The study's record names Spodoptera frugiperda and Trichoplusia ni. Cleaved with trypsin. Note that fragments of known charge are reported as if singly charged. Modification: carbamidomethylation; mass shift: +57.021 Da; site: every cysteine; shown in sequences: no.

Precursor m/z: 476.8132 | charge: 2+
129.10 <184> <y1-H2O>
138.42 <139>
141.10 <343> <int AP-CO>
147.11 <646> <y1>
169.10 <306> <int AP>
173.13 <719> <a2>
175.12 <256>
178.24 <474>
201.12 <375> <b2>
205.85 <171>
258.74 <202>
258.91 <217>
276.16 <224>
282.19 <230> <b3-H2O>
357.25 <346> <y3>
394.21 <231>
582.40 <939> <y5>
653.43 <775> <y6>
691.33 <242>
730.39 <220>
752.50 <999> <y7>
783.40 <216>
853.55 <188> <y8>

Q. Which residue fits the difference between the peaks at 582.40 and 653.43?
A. The gap comes to 71.03. The residue that fits is alanine (A), residue mass 71.04.

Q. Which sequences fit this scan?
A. VTVAPKPIK (very high)

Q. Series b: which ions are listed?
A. b2.

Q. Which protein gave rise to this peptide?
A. SFRICE_020427 (SFRICE_020427, A0A2H1WH17, Spodoptera frugiperda), residues 1004 to 1012; it is shared, with other genes numbering 2.

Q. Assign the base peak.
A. Ion y7 is the peak at m/z 752.50: the last 7 residues (VAPKPIK), charge 1+.